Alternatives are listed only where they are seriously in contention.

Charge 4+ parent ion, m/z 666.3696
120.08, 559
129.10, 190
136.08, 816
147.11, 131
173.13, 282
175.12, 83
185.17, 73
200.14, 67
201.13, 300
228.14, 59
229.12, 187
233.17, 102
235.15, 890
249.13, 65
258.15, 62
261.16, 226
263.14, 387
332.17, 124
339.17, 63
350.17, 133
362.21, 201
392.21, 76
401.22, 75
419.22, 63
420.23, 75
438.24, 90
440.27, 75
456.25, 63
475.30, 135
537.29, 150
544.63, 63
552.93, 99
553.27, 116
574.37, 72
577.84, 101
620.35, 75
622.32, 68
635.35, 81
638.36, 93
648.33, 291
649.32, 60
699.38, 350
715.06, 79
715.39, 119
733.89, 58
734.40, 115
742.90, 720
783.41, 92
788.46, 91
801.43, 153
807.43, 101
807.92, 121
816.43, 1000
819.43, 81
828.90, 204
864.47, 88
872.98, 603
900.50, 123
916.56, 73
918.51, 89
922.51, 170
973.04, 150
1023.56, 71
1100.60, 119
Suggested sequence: VYSLGPTTVIFSGADTHKDVVLTNK
Match confidence: 0.99
Mods: none | Chemical formula: C120H192N30O38 | Precursor mass error: +18.0 ppm | Cleavages seen: 20 of 24 | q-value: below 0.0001 | From protein: DUF1827 domain-containing protein (CKN69_08050, A0A2R7ZZC8) | Protein positions: 28-52 | Organism: Carnobacterium divergens | Neutral mass: 2661.449 Da | Order not fixed by the main ion series: V1-Y2, G13-A14, T16-H17, D19-V20
Fragment annotation:
ion	m/z
y1	147.11
y2	261.16
y3	362.21
y4	475.30
y5	574.37
y7	788.46
y8	916.56
y10 2+	577.84
y11 2+	635.35
y13 2+	699.38
y14 2+	742.90
y15 2+	816.43
y15 3+	544.63
y16 2+	872.98
y17 2+	922.51
y18 2+	973.04
y19 2+	1023.56
y20 3+	715.06
y21 2+	1100.60
b2	263.14
b3	350.17
b8	819.43
b9	918.51
b23 3+	801.43
y1-H2O	129.10
y14-H2O 2+	733.89
y15-H2O 2+	807.43
y15-NH3 2+	807.92
y16-NH3 2+	864.47
b3-H2O	332.17
b9-H2O	900.50
a2	235.15
int(SL-CO)	173.13
int(SL)	201.13
int(SLG)	258.15
imm F	120.08
imm Y	136.08
y20 3+ iso1	715.39

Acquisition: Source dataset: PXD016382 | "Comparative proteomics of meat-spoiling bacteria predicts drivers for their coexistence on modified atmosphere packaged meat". Sample conditions: material: bacterial cells; medium: meat simulation medium; time: exponential growth phase. The protein sample was treated with trypsin for digestion. The fragmentation method was HCD, and the measurements were made on Q Exactive HF-X.